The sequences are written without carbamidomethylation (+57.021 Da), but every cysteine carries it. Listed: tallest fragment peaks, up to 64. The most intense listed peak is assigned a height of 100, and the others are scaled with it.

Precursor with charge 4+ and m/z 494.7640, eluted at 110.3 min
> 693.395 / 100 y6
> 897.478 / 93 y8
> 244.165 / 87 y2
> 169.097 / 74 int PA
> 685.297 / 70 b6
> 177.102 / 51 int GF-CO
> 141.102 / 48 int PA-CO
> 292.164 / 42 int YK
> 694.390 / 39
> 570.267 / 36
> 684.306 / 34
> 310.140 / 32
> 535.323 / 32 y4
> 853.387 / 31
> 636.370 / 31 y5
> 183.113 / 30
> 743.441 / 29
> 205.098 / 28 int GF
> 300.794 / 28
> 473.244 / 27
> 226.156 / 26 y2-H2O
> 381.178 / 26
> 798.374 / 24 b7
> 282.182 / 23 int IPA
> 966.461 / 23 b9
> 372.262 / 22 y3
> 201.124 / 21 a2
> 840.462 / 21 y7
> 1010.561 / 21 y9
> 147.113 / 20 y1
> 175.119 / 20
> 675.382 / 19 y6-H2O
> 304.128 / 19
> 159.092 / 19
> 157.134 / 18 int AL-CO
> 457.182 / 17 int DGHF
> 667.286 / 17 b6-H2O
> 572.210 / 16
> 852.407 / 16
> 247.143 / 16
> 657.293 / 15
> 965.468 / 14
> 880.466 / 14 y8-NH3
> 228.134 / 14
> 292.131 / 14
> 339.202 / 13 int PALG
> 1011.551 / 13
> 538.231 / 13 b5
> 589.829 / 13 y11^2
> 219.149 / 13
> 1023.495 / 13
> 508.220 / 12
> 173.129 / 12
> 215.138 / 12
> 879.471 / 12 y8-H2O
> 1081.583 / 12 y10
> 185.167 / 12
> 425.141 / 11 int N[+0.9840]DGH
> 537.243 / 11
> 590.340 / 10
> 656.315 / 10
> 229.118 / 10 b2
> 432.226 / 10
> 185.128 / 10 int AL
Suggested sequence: LN[+0.9840]DGHFIPALGFGTYKPK (90%)
Modified residues: deamidation on N2
Elemental formula: C94H138N22O25
Error: +3.3 ppm
Intensity explained: 63%
Bonds covered: 14 of 17
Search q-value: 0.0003
Order taken from the database: L1-N2, D3-H5

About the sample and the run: Origin (species): Rattus norvegicus. Experimental condition: strain: Sprague-Dawley; material: liver; treatment: none (standard diet alone); dose: 0 mg/kg body weight; medium: standard diet; time: 12 weeks. Proteolysis was carried out with trypsin. Tandem mass spectra were obtained on Q Exactive by means of HCD fragmentation.